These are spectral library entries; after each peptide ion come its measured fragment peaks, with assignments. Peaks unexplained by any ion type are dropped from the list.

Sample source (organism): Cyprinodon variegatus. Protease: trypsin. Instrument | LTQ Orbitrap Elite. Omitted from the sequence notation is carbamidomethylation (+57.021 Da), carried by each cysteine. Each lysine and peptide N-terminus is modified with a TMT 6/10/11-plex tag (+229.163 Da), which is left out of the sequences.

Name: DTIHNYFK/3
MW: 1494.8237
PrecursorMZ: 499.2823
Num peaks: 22
110.071 999 imm H
120.081 44 imm F
136.076 92 imm Y
230.170 219 tag ion
252.109 58 internal HN
345.197 183 b1
376.276 316 y1
418.250 234 a2
428.234 46 b2-H2O
446.245 634 b2
469.259 11 y5^2
523.344 278 y2
531.334 275 a3
541.318 44 b3-H2O
559.329 592 b3
668.391 34 a4
686.407 133 y3
696.389 247 b4
783.427 49 y4-NH3
800.450 89 y4
810.428 101 b5
920.486 10 y5-NH3
Confidence: 0.99